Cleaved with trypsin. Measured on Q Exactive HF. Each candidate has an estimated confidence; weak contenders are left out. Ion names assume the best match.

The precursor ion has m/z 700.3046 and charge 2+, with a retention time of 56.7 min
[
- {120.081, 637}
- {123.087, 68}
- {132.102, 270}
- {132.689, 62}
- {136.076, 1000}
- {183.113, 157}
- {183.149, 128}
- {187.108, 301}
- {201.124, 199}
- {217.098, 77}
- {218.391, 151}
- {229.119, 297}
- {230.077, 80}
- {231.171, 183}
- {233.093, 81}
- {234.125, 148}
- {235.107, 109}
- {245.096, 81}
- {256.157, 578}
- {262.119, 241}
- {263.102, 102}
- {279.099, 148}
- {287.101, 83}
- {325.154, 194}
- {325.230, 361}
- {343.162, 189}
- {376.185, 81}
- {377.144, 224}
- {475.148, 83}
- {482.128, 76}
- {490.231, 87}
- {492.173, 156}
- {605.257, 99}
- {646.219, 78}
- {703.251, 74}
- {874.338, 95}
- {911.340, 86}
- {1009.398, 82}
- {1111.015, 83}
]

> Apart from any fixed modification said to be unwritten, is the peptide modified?
None.

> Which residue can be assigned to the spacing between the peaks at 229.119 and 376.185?
Between the peaks lies a gap of 147.066, matching phenylalanine (F), for which the residue mass is 147.068.

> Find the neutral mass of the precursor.
1398.595 Da, where the mass equals 2 times (m/z − 1.00728).

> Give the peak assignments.
132.102 (y1 +L); 231.171 (y2 +V); 229.119 (b2 +LD); 376.185 (b3 +F); 490.231 (b4 +N); 605.257 (b5 +D); 201.124 (a2); 230.077 (int(ND)); 234.125 (int(FN-CO)); 235.107 (int(DF-CO)); 262.119 (int(FN)); 263.102 (int(DF)); 279.099 (int(YD)); 287.101 (int(DGN)); 377.144 (int(DFN)); 492.173 (int(DFND)); 120.081 (imm F); 136.076 (imm Y)

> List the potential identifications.
LDFNDDGNYDVL (prob. 0.99)

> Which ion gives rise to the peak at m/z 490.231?
The peak at m/z 490.231 is b4: the first 4 residues (LDFN), charge 1+.

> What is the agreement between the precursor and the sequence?
theoretical_mz=700.3042; error=+0.5 ppm.

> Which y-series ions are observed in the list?
y1 and y2.

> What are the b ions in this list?
b2, b3, b4 and b5.